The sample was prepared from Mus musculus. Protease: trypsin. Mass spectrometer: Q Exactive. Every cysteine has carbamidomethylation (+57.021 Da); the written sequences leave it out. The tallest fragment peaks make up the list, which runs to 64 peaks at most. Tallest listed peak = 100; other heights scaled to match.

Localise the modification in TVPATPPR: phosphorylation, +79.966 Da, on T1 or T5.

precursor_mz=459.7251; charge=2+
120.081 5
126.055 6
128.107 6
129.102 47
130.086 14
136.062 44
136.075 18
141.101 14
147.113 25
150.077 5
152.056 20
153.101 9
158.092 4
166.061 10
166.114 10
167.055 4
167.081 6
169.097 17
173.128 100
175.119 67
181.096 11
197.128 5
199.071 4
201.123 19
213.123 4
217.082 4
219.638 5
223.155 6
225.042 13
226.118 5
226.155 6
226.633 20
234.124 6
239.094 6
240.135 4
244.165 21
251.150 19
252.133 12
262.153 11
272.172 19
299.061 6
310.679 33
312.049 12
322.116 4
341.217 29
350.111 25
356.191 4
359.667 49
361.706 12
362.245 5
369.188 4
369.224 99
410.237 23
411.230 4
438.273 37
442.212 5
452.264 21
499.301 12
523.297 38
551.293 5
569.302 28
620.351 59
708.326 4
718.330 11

b2 at 201.123, y6^2 at 359.667 and y6 at 718.330 can be matched with the modification on T5, but not with it on T1. The position is T5, as in TVPAT[Phospho]PPR.

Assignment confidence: very high
Fragment annotation:
mz,ion
141.101,internal PA-CO
158.092,y1-NH3
169.097,internal PA
173.128,a2
175.119,y1
197.128,internal VP
201.123,b2
226.633,y4-H3PO4^2
262.153,y5-H3PO4^2
272.172,y2
310.679,y6-H3PO4^2
350.111,internal PAT[Phospho]
359.667,y6^2
369.224,y3
452.264,y4-H3PO4
523.297,y5-H3PO4
620.351,y6-H3PO4
718.330,y6